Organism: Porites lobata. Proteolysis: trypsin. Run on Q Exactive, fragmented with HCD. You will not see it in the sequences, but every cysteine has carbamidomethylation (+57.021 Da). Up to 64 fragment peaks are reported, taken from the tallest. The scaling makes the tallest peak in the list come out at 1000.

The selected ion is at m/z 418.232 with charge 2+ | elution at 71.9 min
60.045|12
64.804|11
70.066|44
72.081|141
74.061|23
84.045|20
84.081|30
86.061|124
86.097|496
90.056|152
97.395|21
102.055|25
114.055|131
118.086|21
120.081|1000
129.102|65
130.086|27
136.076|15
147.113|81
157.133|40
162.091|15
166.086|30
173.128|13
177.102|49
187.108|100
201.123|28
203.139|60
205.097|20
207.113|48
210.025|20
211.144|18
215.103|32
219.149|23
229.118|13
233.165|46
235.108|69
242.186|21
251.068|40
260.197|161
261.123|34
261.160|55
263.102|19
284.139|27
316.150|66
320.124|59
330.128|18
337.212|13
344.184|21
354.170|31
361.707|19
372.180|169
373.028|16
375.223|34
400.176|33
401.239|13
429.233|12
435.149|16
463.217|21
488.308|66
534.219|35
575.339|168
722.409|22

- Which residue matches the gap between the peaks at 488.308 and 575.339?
  The residue mass of serine (S) is 87.032, which matches the gap of 87.031.

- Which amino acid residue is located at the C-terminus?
  K (lysine).

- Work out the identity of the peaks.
  y1 147.113; y2 260.197; y3 375.223; y4 488.308; y5 575.339; y6 722.409; y6(2+) 361.707; b1 114.055; b2 261.123; y1-H2O 129.102; y1-NH3 130.086; y2-H2O 242.186; a1 86.061; internal SL-CO 173.128; internal SL 201.123; internal FS-CO 207.113; internal LD 229.118; internal FS 235.108; internal SLD 316.150; internal SLDL 429.233; internal FSLD 463.217; imm(S) 60.045; imm(K-NH3) 84.081; imm(L/I) 86.097; imm(F) 120.081

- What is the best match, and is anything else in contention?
  (ac)-AFSLDLK 99%

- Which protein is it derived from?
  D-3-phosphoglycerate dehydrogenase (PLOB_00007230, A0ABN8QJ73), residues 2 to 8 (other genes whose proteins hold it: 6).

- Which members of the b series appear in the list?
  b1 and b2.

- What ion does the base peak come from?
  Peak at m/z 120.081, assigned imm(F): the immonium ion of phenylalanine.